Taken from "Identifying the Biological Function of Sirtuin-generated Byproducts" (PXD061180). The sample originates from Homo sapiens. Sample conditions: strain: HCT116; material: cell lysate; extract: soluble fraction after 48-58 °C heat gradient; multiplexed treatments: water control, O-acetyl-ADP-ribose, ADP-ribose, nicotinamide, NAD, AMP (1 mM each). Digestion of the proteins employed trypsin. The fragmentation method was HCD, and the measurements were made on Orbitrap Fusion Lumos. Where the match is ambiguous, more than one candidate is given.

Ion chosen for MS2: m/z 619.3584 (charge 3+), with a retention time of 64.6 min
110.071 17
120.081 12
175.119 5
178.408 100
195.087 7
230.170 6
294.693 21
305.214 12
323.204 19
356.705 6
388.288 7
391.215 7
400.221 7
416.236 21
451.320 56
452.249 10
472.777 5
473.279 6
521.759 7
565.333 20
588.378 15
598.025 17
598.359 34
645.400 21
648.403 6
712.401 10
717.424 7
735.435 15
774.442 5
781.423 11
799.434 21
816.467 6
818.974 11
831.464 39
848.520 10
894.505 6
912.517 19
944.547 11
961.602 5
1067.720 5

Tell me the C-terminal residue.
Lysine, K.

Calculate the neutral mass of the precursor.
Subtract 1.00728 from the m/z and multiply the result by 3: 1855.053 Da.

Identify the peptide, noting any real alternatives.
[TMTpro]-M[Oxidation]LFSLIGEGHK[TMTpro], secure, 99%

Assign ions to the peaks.
y1 451.32; y2 588.38; y2++ 294.69; y3 645.40; y3++ 323.20; y4 774.44; y5 831.46; y5++ 416.24; y6 944.55; y6++ 472.78; b1 452.25; b2 565.33; b3 712.40; b4 799.43; b5 912.52; b3-CH4SO 648.40; b4-CH4SO 735.44; b4-H2O 781.42; b5-CH4SO 848.52; b5-H2O 894.51; b6-CH4SO 961.60; prec-CH4SO+++ 598.03; GH internal 195.09; immonium H 110.07; immonium F 120.08; intact tag 305.21; y6++ isotope 473.28; prec-CH4SO+++ isotope 598.36

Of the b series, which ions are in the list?
b1, b2, b3, b4 and b5.

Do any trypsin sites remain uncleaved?
It has none.

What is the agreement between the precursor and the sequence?
Referenced to the computed m/z of 619.3580, the error is +0.6 ppm.